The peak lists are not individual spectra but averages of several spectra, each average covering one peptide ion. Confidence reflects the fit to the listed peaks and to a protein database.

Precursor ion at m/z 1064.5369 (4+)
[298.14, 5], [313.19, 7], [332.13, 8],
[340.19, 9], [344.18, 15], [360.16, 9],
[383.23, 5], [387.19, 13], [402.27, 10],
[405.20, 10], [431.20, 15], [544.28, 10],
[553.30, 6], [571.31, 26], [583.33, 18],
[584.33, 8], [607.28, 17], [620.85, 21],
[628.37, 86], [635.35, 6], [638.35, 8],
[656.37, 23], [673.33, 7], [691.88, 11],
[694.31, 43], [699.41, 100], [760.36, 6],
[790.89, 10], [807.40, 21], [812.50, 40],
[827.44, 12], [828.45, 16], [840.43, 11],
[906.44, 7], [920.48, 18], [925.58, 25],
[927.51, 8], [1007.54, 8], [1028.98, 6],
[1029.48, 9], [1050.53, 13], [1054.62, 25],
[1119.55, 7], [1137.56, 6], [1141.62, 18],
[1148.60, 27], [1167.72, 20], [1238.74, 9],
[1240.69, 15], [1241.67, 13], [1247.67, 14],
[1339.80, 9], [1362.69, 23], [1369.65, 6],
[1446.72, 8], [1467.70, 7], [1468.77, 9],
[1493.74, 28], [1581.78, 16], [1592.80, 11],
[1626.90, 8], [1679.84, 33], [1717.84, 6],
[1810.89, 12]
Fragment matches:
402.27 → y4
628.37 → y6 +PE
699.41 → y7 +A
812.50 → y8 +L
925.58 → y9 +L
1054.62 → y10 +E
1167.72 → y11 +L
1238.74 → y12 +A
1339.80 → y13 +T
1626.90 → y16 +SAE
360.16 → b3 +VME
431.20 → b4 +A
544.28 → b5 +I
673.33 → b6 +E
760.36 → b7 +S
1467.70 → b14
790.89 → b15^2 +L
1679.84 → b16 +V
840.43 → b16^2
1810.89 → b17 +M
1028.98 → b19^2 +MD
298.14 → APE internal
332.13 → MEA internal
340.19 → PEI internal
387.19 → ESVA internal
1029.48 → b19^2 13C
Proposed peptides: {"VMEAIESVADADHVLVMMDMGSALLSAETALELLAPEIAAK": "high, 99%"}
Elemental formula: C184H308N44O62S4 | Theoretical neutral mass: 4254.1184 Da | Matched intensity: 49% | Bonds covered: 20 of 40 | Protein match: PEP-dependent dihydroxyacetone kinase, phosphoryl donor subunit DhaM (dhaM, P37349) | Position in protein: 52-92 | Protein's organism: Escherichia coli | Stretches of unproven order: V1-E3, V8-V14, M18-D19, M20-L25, S26-E28, P36-E37, I38-K41

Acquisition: The sample is from Escherichia coli. MS2 fragmentation method: HCD.